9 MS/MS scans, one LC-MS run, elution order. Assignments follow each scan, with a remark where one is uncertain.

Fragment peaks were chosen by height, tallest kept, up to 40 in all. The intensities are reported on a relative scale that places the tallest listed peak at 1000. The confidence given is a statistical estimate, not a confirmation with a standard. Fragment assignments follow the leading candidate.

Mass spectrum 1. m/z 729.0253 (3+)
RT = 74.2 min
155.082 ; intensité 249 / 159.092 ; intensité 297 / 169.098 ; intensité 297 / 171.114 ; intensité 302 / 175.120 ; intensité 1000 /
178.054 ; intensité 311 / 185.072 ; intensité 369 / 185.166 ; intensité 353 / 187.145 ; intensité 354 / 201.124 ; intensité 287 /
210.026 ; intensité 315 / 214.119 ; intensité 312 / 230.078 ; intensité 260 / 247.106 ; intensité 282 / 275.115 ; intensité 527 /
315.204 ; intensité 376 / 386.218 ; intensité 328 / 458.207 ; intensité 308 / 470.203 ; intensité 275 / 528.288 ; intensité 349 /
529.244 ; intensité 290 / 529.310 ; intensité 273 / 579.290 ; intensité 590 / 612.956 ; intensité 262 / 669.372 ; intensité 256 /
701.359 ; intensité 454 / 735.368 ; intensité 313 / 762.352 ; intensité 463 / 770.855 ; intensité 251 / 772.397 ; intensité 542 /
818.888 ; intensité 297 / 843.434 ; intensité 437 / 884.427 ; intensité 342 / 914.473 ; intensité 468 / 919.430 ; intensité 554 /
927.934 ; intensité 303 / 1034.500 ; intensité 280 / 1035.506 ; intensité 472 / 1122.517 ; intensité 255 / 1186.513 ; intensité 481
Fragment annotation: 175.12 y1, 214.12 internal AAA, 529.31 y5, 701.36 y7, 772.40 y8, 843.43 y9, 914.47 y10
Rank 1: M(ox)MPVPASGGAAAAAAAAAGDSGPLR via the M+1 peak
Confidence in the match: about even, 45%
Not ruled out: MM(ox)PVPASGGAAAAAAAAAGDSGPLR via the M+1 peak, about even, 40%
The site of the modification is ambiguous.

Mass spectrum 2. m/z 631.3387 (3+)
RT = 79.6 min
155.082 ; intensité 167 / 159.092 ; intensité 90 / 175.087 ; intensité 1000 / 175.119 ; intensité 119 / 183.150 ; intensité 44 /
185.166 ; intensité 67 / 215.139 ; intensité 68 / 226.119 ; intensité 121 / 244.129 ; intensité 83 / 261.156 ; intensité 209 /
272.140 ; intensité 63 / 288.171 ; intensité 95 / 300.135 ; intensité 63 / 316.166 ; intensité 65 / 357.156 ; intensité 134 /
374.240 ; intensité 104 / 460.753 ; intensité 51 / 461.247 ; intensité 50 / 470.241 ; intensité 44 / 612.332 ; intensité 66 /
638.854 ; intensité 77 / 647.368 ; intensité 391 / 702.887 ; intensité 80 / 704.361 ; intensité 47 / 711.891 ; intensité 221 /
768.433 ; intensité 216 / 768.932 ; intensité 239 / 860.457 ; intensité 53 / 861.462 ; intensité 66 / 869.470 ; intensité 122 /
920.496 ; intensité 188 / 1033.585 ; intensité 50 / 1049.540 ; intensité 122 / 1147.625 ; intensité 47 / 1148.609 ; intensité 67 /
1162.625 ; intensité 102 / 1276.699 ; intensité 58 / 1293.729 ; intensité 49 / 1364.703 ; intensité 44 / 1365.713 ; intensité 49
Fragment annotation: 155.08 b2, 159.09 immonium W, 244.13 y2-NH3, 261.16 y2, 272.14 internal PW(ox)-CO, 288.17 internal W(ox)L-CO, 300.14 internal PW(ox), 316.17 internal W(ox)L, 357.16 b3, 374.24 y3, 470.24 b4, 612.33 y16(3+), 638.85 y12-NH3(2+), 647.37 y12(2+), 702.89 y13-H2O(2+), 711.89 y13(2+), 768.43 y14(2+), 768.93 y14(2+) M+1, 860.46 y15-H2O(2+), 869.47 y15(2+), 1276.70 y12-NH3, 1293.73 y12
Rank 1: GPW(ox)LEPLRGPNGLDLNK
Confidence in the match: about even, 40%

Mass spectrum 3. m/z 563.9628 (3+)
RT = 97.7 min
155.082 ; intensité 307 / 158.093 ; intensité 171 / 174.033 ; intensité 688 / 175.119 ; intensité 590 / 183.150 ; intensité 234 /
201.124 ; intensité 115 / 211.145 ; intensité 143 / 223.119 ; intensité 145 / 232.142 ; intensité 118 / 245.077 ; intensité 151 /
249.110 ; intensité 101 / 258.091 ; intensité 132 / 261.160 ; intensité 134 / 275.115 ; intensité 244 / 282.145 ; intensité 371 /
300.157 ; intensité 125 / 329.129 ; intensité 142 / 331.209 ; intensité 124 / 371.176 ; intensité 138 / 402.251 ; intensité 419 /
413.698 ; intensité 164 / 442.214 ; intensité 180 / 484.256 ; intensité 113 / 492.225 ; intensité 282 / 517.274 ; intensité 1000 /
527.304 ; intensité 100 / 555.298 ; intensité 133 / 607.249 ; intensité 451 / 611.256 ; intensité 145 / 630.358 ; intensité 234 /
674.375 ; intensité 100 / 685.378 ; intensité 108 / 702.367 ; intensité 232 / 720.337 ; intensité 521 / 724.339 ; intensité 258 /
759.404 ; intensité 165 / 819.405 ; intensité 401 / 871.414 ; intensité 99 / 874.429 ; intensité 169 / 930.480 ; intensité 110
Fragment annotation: 158.09 y1-NH3, 175.12 y1, 232.14 y2, 300.16 internal IDA, 329.13 b3, 331.21 y3, 371.18 internal PC(cam)I, 402.25 y4, 442.21 b4, 517.27 y5, 527.30 a5, 555.30 b5, 630.36 y6, 674.38 a6, 702.37 b6, 759.40 y7, 874.43 y8, 930.48 b8
Rank 1: APC(cam)IIFIDEIDAVGR via the M+1 peak
Confidence in the match: almost certain, 99%

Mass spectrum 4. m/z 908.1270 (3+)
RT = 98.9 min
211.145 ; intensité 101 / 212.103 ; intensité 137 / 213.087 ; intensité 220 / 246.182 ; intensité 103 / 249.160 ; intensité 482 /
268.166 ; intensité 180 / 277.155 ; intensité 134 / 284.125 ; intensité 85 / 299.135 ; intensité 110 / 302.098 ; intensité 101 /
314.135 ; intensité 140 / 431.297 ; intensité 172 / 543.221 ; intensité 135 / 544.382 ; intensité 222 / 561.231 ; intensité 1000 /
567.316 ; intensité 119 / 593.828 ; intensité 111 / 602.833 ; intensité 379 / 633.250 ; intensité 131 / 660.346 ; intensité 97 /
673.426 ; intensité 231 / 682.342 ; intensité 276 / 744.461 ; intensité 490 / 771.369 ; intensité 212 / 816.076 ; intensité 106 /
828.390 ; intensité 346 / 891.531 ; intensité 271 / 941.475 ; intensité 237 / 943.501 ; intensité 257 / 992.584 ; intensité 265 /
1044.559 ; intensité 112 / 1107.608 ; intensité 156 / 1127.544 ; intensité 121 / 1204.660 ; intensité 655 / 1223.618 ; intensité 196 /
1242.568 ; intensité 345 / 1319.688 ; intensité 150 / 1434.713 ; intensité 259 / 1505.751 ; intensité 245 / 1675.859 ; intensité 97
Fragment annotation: 211.15 internal PL, 212.10 internal PGG, 213.09 internal DP, 246.18 y2, 249.16 a2, 268.17 internal PLG, 277.16 b2, 299.14 internal PGGS, 302.10 internal ADD, 314.14 internal PDT, 431.30 y3, 544.38 y4, 561.23 internal PGGSFD, 567.32 internal PLGLAD, 593.83 y10-H2O(2+), 602.83 y10(2+), 660.35 y11(2+), 673.43 y5, 744.46 y6, 816.08 y23(3+), 891.53 y7, 943.50 y17(2+), 992.58 y8, 1107.61 y9, 1204.66 y10, 1223.62 y23(2+), 1319.69 y11, 1434.71 y12, 1505.75 y13, 1675.86 y15
Rank 1: LYPGGSFDPLGLADDPDTFAELK(cam)VK
Confidence in the match: highly likely, 90%

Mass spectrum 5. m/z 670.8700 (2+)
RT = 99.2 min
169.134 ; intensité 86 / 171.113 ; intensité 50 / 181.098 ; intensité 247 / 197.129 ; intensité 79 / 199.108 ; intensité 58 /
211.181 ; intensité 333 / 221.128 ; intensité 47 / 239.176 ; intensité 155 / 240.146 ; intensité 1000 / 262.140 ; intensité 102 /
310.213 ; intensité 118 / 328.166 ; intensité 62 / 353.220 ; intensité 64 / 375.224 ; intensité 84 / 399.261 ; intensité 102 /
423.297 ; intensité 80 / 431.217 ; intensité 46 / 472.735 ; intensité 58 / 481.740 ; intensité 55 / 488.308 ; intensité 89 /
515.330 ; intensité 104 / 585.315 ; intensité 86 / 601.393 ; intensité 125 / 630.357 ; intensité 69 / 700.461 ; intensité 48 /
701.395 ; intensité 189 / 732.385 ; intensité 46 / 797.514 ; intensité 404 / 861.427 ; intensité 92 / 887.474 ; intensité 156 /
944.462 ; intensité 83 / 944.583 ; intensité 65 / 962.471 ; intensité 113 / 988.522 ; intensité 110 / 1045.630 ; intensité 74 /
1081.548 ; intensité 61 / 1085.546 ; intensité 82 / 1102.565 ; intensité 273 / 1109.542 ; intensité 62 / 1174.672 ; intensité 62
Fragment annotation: 211.18 a2, 239.18 b2, 353.22 b3, 515.33 y4, 630.36 y5, 701.40 y6, 887.47 y7, 988.52 y8, 1085.55 y9-NH3, 1102.57 y9
Rank 1: (+26)-VLNTWADIINR
Confidence in the match: more likely than not, 80%

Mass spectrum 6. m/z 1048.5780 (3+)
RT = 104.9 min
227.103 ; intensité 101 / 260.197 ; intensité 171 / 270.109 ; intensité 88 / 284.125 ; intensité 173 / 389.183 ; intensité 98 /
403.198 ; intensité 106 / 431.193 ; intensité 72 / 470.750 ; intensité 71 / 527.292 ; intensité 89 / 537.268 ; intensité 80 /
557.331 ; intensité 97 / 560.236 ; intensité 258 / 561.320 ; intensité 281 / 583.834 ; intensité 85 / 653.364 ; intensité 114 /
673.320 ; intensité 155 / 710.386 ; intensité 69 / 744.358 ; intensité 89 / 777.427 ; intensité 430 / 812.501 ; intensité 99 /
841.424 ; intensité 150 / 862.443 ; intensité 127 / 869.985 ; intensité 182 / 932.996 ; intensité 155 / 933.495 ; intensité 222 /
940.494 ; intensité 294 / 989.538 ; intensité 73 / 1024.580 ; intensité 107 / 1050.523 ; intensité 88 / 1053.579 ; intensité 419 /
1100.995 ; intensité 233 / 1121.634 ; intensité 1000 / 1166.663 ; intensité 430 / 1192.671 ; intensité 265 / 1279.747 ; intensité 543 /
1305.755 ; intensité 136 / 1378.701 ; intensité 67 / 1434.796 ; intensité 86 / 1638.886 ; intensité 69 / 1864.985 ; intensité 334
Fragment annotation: 227.10 internal PE, 260.20 y2, 284.13 internal PEG, 431.19 internal PEGF, 470.75 b9(2+), 527.29 b10(2+), 537.27 b5-NH3, 557.33 y5, 560.24 internal PEGFE, 561.32 y10(2+), 583.83 b11(2+), 653.36 b6, 673.32 internal PEGFEL, 710.39 b7, 812.50 y7, 841.42 b8, 933.00 y17(2+), 933.50 y17(2+) M+1, 940.49 b9, 989.54 y18(2+), 1024.58 y9, 1053.58 b10, 1121.63 y10, 1166.66 b11, 1192.67 y11, 1279.75 b12, 1305.76 y12, 1434.80 y13, 1638.89 y15, 1864.99 y17
Rank 1: (+26)-KGDLNVGMVLILPEGFELAPPDRVPAEIK
Confidence in the match: about even, 45%

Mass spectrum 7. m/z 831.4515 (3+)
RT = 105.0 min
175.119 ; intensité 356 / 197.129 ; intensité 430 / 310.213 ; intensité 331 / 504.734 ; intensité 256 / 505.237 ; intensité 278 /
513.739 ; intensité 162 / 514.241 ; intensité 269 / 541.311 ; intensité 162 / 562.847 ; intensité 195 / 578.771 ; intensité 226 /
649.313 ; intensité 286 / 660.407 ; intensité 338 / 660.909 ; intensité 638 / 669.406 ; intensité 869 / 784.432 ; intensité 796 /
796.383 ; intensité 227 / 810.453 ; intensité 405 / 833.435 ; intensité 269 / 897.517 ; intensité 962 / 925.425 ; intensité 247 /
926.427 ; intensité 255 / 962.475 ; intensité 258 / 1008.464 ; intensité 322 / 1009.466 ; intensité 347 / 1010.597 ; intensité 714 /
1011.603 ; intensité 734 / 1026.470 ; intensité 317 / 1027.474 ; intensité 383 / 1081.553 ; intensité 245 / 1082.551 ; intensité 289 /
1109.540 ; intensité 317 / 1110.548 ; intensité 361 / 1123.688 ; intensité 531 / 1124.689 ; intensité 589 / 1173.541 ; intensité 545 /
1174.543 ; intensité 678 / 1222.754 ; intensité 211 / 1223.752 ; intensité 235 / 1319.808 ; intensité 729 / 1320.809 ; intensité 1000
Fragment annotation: 175.12 y1, 197.13 internal PV, 310.21 internal PVL, 504.73 b8-H2O(2+), 505.24 b8-H2O(2+) M+1, 513.74 b8(2+), 541.31 y5, 649.31 b5, 660.41 y12(2+), 669.41 y6, 784.43 y7, 796.38 b6, 897.52 y8, 925.43 b7, 926.43 b7 M+1, 962.48 b8-CH4SO, 1008.46 b8-H2O, 1009.47 b8-H2O M+1, 1010.60 y9, 1011.60 y9 M+1, 1026.47 b8, 1027.47 b8 M+1, 1109.54 b9-CH4SO, 1110.55 b9-CH4SO M+1, 1123.69 y10, 1124.69 y10 M+1, 1173.54 b9, 1174.54 b9 M+1, 1222.75 y11, 1223.75 y11 M+1, 1319.81 y12, 1320.81 y12 M+1
Rank 1: RM(ox)PTFFETFPVLLLDKD(-h2o)GIVR
Confidence in the match: more likely than not, 80%

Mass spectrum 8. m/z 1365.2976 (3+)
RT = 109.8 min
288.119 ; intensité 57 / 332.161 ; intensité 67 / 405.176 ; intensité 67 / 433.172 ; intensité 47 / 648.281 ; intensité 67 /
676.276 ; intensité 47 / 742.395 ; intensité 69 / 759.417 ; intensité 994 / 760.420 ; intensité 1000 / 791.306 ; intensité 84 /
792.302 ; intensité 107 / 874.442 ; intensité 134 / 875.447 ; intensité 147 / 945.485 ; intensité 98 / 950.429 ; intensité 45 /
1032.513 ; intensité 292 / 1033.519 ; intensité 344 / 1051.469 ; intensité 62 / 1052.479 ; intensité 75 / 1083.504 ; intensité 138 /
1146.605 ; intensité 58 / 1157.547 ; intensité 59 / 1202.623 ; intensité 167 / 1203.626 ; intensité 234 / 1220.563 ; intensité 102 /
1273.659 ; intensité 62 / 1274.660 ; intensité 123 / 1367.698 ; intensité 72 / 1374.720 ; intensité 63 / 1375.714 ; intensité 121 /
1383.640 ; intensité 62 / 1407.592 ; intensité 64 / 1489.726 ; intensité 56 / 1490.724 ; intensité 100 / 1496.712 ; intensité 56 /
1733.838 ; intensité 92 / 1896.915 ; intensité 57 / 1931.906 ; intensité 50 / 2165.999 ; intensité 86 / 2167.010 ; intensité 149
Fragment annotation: 288.12 internal TGE, 332.16 internal PFS, 433.17 internal PGDY, 676.28 internal PGDYGW, 742.40 y6-NH3, 759.42 y6, 874.44 y7, 875.45 y7 M+1, 945.49 y8, 950.43 b9, 1032.51 y9, 1033.52 y9 M+1, 1051.47 b10, 1052.48 b10 M+1, 1202.62 y11, 1203.63 y11 M+1, 1273.66 y12, 1374.72 y13, 1489.73 y14, 1490.72 y14 M+1
Rank 1: FLGPFSEGDTPAYLTGEFPGDYGWDTAGLSADPE(-h2o)TFKR
Confidence in the match: less likely, 25%
Not ruled out: FLGPFSEGDTPAYLTGEFPGDYGWDTAGLSADPET(-h2o)FKR, less likely, 10%
The site of the modification is ambiguous.

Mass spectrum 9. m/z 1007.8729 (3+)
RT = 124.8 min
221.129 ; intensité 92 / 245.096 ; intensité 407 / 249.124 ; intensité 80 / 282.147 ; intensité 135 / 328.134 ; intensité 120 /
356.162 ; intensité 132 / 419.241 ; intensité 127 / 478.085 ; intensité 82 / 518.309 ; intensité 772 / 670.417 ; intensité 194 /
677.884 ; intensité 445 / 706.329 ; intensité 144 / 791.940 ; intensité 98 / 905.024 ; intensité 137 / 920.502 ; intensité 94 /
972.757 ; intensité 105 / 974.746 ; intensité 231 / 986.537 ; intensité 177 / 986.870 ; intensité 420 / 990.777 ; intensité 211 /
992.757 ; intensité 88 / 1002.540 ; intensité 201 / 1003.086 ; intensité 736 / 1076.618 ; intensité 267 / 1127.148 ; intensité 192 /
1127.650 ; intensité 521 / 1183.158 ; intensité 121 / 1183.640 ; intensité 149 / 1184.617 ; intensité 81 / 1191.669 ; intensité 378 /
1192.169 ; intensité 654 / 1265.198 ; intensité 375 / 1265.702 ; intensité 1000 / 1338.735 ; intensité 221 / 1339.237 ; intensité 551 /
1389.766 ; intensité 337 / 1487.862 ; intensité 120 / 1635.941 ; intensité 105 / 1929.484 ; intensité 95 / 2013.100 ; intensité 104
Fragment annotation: 221.13 internal TF-CO, 245.10 b2, 249.12 internal TF, 282.15 b3-CH4SO, 328.13 b3-H2O, 419.24 y3, 518.31 y4, 677.88 y12(2+), 791.94 y14(2+), 905.02 y16(2+), 986.54 parent-CH4SO(3+), 986.87 parent-CH4SO(3+) M+1, 1003.09 y18(2+), 1076.62 y19(2+), 1127.15 y20(2+), 1183.16 y21-NH3(2+), 1191.67 y21(2+), 1192.17 y21(2+) M+1, 1265.20 y22(2+), 1265.70 y22(2+) M+1, 1338.74 y23(2+), 1339.24 y23(2+) M+1
Rank 1: M(ox)PTFFETFPVLLLDKDGIVRAD(-h2o)VPFR
Confidence in the match: less likely, 15%
Not ruled out: M(ox)PTFFETFPVLLLDKD(-h2o)GIVRADVPFR, less likely, 15%
The site of the modification is ambiguous.

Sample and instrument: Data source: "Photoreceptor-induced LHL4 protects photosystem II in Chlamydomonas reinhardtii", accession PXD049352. The material is from Chlamydomonas reinhardtii. The digesting enzyme was trypsin. Data acquired on Orbitrap Exploris 480.